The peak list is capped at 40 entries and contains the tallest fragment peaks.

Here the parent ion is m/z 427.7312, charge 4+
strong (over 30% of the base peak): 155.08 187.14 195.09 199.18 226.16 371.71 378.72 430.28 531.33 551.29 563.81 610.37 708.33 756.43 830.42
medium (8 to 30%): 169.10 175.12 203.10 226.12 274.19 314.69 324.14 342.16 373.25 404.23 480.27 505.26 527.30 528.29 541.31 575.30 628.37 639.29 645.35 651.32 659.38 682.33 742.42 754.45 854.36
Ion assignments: 175.12 (y1 +R), 274.19 (y2 +V), 373.25 (y3 +V), 430.28 (y4 +G), 531.33 (y5 +T), 628.37 (y6 +P), 314.69 (y6^2+), 404.23 (b7^2+), 505.26 (b9^2+ +DS), 610.37 (y6-H2O), 199.18 (a2)
Leading candidate: LIGHEEKDSAPTGVVR
Est. probability: 0.99
Calculated mass: 1706.8951 Da
Explained intensity: 26%
Bond coverage: 8 of 15
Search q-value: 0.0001

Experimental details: This one is from Mus musculus. The protease here was trypsin. The fragmentation method was HCD, and the measurements were made on Orbitrap Exploris 480.